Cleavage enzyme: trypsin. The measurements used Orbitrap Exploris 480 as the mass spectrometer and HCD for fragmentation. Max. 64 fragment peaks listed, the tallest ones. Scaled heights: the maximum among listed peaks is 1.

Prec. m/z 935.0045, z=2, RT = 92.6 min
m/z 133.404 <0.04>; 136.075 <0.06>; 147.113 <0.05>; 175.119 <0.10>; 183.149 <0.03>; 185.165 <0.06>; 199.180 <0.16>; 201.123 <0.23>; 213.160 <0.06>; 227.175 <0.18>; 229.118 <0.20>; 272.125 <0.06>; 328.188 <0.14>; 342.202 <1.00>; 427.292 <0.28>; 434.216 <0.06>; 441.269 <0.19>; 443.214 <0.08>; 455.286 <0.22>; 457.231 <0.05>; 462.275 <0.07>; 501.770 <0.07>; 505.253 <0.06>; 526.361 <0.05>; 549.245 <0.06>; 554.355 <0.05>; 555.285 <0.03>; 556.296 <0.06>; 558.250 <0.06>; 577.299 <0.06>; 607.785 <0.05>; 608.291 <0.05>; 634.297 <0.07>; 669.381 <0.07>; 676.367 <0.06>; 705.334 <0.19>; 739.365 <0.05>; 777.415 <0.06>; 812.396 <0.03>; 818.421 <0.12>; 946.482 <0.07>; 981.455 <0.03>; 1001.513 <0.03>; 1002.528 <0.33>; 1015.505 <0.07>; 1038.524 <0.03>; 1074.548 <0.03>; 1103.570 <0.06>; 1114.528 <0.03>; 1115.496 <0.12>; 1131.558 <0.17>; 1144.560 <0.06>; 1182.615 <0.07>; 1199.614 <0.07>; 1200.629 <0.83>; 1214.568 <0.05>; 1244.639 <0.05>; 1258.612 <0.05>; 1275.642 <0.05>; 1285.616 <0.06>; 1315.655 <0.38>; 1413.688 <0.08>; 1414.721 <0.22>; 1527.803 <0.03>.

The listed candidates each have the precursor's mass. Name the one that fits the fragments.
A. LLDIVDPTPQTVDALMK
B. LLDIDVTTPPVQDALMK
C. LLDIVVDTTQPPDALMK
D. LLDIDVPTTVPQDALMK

A fits best. b and y ions that find a matching peak: 17 for A, 10 for B, 10 for C and 13 for D.

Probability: 99%
Fragment ions:
147.113 → y1
462.275 → y4
577.299 → y5
676.367 → y6
777.415 → y7
1002.528 → y9
501.770 → y9++
1103.570 → y10
1200.629 → y11
1315.655 → y12
1414.721 → y13
1527.803 → y14
227.175 → b2
342.202 → b3
455.286 → b4
554.355 → b5
669.381 → b6
1182.615 → y11-H2O
199.180 → a2
427.292 → a4
526.361 → a5
185.165 → internal IV-CO
201.123 → internal TV
213.160 → internal IV
229.118 → internal LD
328.188 → internal DIV
441.269 → internal LDIV
443.214 → internal DIVD